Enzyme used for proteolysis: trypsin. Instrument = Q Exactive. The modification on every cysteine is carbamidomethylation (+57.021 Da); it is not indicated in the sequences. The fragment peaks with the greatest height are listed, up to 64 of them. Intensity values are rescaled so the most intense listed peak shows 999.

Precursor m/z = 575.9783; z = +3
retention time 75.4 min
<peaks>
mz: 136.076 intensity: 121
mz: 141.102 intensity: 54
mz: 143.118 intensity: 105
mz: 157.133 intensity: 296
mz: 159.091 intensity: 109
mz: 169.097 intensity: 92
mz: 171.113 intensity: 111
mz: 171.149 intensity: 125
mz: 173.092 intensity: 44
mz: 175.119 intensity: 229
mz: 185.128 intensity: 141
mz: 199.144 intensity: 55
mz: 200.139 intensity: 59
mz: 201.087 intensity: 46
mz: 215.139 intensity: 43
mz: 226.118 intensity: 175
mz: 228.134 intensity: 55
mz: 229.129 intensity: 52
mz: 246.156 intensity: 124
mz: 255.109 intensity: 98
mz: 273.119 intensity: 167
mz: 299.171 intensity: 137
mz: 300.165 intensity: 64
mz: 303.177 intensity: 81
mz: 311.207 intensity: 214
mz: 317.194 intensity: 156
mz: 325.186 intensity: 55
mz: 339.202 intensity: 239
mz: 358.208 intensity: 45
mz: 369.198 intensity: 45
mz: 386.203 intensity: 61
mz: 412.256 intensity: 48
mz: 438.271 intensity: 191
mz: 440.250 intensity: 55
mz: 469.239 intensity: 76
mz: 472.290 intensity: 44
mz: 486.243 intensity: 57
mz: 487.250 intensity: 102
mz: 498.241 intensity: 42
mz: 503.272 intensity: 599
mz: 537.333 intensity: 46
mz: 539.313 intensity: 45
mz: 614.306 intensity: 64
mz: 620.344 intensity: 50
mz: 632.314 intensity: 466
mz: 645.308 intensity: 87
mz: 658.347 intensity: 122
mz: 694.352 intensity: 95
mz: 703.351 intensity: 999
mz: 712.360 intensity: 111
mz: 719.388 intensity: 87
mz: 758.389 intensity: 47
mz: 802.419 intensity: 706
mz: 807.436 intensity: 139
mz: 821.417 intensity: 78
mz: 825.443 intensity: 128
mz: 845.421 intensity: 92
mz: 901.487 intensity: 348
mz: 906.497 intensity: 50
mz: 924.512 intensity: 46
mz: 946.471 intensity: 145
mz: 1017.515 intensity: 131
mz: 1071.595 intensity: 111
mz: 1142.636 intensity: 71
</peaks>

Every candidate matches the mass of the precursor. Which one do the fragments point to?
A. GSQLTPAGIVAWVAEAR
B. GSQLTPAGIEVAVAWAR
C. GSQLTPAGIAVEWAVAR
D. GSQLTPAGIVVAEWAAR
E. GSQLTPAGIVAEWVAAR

Option D: GSQLTPAGIVVAEWAAR. Match counts for b and y ions: 13 for A, 12 for B, 11 for C, 17 for D and 14 for E.

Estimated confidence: firm, 99%
Identified fragments: 141.10 internal PA-CO, 143.12 internal GI-CO, 159.09 imm(W), 169.10 internal PA, 171.11 internal GI, 171.15 internal VV-CO, 173.09 internal AE-CO, 175.12 y1, 199.14 internal VV, 201.09 internal AE, 215.14 internal LT, 226.12 internal PAG, 229.13 y2-NH3, 246.16 y2, 255.11 b3-H2O, 273.12 b3, 300.17 y3-NH3, 317.19 y3, 339.20 internal PAGI, 358.21 a4, 386.20 b4, 438.27 internal PAGIV, 440.25 internal QLTP, 469.24 b5-H2O, 486.24 y4-NH3, 487.25 b5, 503.27 y4, 537.33 internal PAGIVV, 614.31 y5-H2O, 620.34 y12++, 632.31 y5, 694.35 b8-H2O, 703.35 y6, 712.36 b8, 802.42 y7, 807.44 b9-H2O, 825.44 b9, 901.49 y8, 906.50 b10-H2O, 924.51 b10, 1071.60 y10, 1142.64 y11